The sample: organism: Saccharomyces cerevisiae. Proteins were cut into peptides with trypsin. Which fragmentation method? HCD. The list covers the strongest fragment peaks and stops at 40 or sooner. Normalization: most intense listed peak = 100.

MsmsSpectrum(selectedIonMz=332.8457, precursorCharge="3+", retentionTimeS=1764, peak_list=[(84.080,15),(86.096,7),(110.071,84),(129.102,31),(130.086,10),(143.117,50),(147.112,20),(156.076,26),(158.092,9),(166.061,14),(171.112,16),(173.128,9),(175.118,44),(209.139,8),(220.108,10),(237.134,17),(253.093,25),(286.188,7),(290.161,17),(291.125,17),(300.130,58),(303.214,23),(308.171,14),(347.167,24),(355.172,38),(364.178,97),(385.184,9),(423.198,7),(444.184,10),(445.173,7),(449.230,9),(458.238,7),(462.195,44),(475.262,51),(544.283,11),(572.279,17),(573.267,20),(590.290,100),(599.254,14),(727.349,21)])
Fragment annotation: y1 +K (147.112), y2 +R (303.214), y4 +GD (475.262), y5 +N(+0.98) (590.290), y6 +H (727.349), y6++ (364.178), y8++ +AV (449.230), b2 +VA (171.112), y1-H2O (129.102), y1-NH3 (130.086), y2-NH3 (286.188), y4-NH3 (458.238), y5-H2O (572.279), y5-NH3 (573.267), y6-H2O++ (355.172), a2 (143.117), VH-CO internal (209.139), VH internal (237.134), HN(+0.98) internal (253.093), AVH internal (308.171), AVHN(+0.98) internal (423.198), N(+0.98)GDR internal (444.184), K-NH3 immonium (84.080), H immonium (110.071)
Putative peptide: VAVHN(+0.98)GDRK, 99%
Modified residues: deamidation on N5; Calculated mass: 995.5148 Da; Mass error: +0.4 ppm; Cleavages seen: 7 of 8; Precursor neutral mass: 995.515 Da; Residues whose order the peaks leave open: G6-D7